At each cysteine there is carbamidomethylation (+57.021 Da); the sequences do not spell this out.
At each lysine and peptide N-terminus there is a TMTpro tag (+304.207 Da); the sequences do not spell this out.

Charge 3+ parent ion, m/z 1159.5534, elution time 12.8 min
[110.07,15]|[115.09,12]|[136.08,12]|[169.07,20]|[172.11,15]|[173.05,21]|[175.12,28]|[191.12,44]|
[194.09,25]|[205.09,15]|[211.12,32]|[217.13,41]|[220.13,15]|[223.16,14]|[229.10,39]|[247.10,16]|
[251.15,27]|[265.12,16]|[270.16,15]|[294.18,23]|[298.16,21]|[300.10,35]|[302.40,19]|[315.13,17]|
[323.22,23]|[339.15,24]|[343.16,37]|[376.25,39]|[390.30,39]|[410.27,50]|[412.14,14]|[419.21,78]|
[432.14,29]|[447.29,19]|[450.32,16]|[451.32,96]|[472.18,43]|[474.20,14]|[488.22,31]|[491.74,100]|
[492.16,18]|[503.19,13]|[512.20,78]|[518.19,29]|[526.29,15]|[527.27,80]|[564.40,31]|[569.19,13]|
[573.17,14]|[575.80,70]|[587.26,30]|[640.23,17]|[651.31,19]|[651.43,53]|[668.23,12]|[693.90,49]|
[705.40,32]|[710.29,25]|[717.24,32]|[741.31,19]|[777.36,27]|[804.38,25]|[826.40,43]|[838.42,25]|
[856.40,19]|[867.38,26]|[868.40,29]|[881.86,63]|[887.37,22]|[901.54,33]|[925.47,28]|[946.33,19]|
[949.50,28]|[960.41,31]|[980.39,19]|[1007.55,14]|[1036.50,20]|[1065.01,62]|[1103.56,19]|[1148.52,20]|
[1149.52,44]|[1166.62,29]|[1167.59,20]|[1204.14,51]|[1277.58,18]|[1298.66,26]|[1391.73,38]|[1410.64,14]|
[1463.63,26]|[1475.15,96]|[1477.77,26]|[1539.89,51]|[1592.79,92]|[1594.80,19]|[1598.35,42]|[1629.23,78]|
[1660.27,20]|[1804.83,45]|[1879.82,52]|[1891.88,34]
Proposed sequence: AAFSEDGALMDGGMDLNMEQGMAEHLK
Conf.: fairly confident
Other candidates: none found
Modifications: only the fixed ones; Chemical formula: C134[13C]14H236N34[15N]4O49S4; Cleavages seen: 8 of 26; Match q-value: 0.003; Organism: Homo sapiens; Order not shown by the fragments: F3-D6, G7-L9, M10-N17, M18-M22, A23-H25
Ion assignments:
- 451.32: y1 +K
- 564.40: y2 +L
- 901.54: y5 +AEH
- 1477.77: y10
- 376.25: b1 +A
- 447.29: b2 +A
- 925.47: b6
- 1166.62: b9 +GAL
- 110.07: H immonium

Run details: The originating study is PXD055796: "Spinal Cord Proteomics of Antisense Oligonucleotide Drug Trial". The sample was obtained from Homo sapiens. Peptides were generated by digestion with trypsin. Fragment spectra were generated by HCD and measured on Orbitrap Astral.